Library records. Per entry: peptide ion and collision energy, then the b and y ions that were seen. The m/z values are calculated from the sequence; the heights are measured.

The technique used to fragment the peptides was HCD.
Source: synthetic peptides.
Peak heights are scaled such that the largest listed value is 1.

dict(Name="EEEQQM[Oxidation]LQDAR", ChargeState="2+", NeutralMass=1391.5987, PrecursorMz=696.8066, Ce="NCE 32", msms={175.119: (0.22, "y1"), 246.156: (1.00, "y2"), 259.092: (0.25, "b2"), 361.183: (0.68, "y3"), 375.184: (0.02, "y6 2+"), 388.135: (0.09, "b3"), 439.213: (0.04, "y7 2+"), 489.242: (0.63, "y4"), 503.243: (0.03, "y8 2+"), 516.194: (0.07, "b4"), 567.764: (0.01, "y9 2+"), 602.326: (0.63, "y5"), 632.285: (0.01, "y10 2+"), 644.252: (0.05, "b5"), 749.361: (0.54, "y6"), 791.288: (0.03, "b6"), 877.420: (0.47, "y7"), 904.372: (0.01, "b7"), 1005.478: (0.17, "y8"), 1134.521: (0.13, "y9")})

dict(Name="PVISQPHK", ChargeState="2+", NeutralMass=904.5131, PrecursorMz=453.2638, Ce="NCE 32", msms={147.113: (0.22, "y1"), 197.128: (0.62, "b2"), 284.172: (0.08, "y2"), 310.213: (0.04, "b3"), 355.203: (0.02, "y6 2+"), 381.224: (0.65, "y3"), 525.303: (0.04, "b5"), 596.315: (0.38, "y5"), 709.399: (1.00, "y6"), 808.468: (0.39, "y7")})

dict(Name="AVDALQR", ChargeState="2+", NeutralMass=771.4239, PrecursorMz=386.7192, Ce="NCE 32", msms={171.113: (0.15, "b2"), 175.119: (0.32, "y1"), 303.178: (0.08, "y2"), 416.262: (0.10, "y3"), 487.299: (0.38, "y4"), 602.326: (1.00, "y5"), 701.394: (0.04, "y6")})